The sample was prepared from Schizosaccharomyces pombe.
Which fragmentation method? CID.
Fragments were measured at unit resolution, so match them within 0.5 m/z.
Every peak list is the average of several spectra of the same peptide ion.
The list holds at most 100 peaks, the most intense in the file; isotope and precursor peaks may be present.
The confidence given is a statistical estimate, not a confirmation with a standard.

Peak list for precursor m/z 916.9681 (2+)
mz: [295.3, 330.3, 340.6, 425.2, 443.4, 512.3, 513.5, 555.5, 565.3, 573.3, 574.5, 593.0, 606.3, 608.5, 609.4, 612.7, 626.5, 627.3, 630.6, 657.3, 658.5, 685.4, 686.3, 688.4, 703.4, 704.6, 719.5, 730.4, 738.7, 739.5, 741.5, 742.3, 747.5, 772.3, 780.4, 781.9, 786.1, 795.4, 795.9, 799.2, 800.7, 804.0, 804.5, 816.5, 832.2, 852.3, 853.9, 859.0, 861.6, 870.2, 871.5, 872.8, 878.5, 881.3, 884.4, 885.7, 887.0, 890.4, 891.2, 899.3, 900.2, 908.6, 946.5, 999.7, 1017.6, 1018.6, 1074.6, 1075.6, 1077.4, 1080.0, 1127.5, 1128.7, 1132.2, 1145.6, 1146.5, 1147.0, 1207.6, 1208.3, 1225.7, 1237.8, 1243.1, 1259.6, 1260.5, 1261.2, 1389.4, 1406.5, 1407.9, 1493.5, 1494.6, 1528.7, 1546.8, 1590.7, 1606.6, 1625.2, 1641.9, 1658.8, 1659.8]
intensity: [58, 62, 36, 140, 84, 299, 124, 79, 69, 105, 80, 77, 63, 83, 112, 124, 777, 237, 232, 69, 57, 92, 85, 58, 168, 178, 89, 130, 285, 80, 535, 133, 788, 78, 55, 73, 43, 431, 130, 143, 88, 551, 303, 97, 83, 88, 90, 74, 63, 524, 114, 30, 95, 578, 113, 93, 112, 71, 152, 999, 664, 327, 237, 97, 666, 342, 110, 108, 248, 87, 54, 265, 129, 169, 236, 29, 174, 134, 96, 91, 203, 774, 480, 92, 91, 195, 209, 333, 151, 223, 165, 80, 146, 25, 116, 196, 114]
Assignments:
747.5: y12++
626.5: y5
1259.6: y10
1017.6: y8
804.0: y13++
741.5: y6
870.2: y7
1260.5: y10 isotope
1018.6: y8 isotope
1493.5: y12
512.3: y4
946.5: b8-NH3
630.6: y10++
1528.7: b13-NH3
1658.8: b14
1406.5: y11
1207.6: b10
1145.6: y9
1494.6: y12 isotope
1606.6: y13
425.2: y3
1641.9: b14-NH3
1659.8: b14 isotope
609.4: y5-NH3
1074.6: b9-H2O
573.3: y9++
816.5: b7
688.4: b6
1127.5: y9-H2O
Rank 1: LLLSFNQFEDNSHLR
How sure: secure, 99%
Modified residues: none
Molecular formula: C82H125N23O25
Monoisotopic mass: 1831.9217 Da
Species: Schizosaccharomyces pombe